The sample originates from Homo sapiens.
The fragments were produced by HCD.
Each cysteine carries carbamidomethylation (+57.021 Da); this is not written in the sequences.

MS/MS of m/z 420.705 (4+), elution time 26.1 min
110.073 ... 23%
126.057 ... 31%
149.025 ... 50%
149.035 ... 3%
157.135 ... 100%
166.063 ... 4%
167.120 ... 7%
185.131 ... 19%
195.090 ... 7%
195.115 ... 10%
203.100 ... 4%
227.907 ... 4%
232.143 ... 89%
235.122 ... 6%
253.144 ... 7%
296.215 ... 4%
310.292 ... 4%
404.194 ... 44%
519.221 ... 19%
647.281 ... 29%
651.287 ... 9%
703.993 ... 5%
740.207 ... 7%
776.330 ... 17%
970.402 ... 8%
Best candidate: ALPPPPHGHEGADGDGR
Conf.: near certain, 99%
PTMs: none
Formula: C71H106N24O24
Bond coverage: 8 of 16
From protein: Pre-B-cell leukemia transcription factor 3 (PBX3, P40426)
Precursor neutral mass: 1678.791 Da
Order taken from the database: A1-L2, P5-H7, G8-H9, G11-A12, G14-D15, G16-R17
Peak labels: 232.143 = y(2), 404.194 = y(4), 519.221 = y(5), 647.281 = y(7), 776.330 = y(8), 970.402 = y(10), 651.287 = y(13)²⁺, 185.131 = b(2), 167.120 = b(2)-H2O, 157.135 = a(2), 195.090 = HG internal, 195.115 = PP internal, 235.122 = PH internal, 110.073 = imm. H